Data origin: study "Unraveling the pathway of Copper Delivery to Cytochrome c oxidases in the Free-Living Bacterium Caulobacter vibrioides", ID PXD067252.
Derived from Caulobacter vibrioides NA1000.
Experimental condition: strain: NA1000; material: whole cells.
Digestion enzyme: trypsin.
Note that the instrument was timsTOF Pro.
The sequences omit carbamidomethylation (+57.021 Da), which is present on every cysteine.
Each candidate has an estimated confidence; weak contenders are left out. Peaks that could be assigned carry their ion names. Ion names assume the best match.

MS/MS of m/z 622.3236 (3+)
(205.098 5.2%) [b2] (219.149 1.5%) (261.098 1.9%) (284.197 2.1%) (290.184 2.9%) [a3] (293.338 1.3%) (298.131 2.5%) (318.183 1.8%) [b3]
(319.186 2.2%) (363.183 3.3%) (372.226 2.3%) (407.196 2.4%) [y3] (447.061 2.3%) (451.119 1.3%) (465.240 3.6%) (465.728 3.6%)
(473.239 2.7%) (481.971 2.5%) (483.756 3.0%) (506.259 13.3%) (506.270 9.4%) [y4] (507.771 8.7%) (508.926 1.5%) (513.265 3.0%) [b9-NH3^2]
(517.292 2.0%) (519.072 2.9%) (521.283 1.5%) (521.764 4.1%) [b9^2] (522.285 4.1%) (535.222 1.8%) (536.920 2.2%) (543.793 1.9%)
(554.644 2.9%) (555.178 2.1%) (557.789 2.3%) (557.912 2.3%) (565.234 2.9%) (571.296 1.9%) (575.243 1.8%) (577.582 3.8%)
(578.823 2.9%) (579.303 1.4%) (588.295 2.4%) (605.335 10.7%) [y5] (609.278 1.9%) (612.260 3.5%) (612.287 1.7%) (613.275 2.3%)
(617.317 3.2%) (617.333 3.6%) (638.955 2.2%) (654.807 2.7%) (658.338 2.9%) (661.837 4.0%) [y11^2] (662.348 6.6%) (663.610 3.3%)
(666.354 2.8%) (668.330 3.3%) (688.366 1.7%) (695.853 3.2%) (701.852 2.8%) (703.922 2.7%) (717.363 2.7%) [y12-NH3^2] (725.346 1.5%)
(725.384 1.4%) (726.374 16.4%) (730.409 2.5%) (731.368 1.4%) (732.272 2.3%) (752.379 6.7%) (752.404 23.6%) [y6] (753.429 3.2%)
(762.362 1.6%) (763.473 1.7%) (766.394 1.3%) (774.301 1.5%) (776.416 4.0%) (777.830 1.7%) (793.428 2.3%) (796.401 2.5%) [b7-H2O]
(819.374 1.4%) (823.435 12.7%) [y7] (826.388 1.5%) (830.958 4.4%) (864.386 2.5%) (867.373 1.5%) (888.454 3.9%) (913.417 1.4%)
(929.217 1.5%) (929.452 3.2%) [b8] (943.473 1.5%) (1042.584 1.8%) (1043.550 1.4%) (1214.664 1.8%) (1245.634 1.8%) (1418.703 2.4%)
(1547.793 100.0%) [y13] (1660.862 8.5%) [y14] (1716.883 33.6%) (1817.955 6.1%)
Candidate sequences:
1) FGLPQRDDLAFVVMEK | 0.99
Modified residues: none; Elemental formula: C85H133N21O24S; Error: -3.4 ppm; Backbone bonds with an ion: 9 of 15; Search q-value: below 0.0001; Protein's organism: Caulobacter vibrioides; Observed mass: 1863.949 Da; Order not fixed by the main ion series: F1-G2, P4-Q5, R6-D8, M14-K16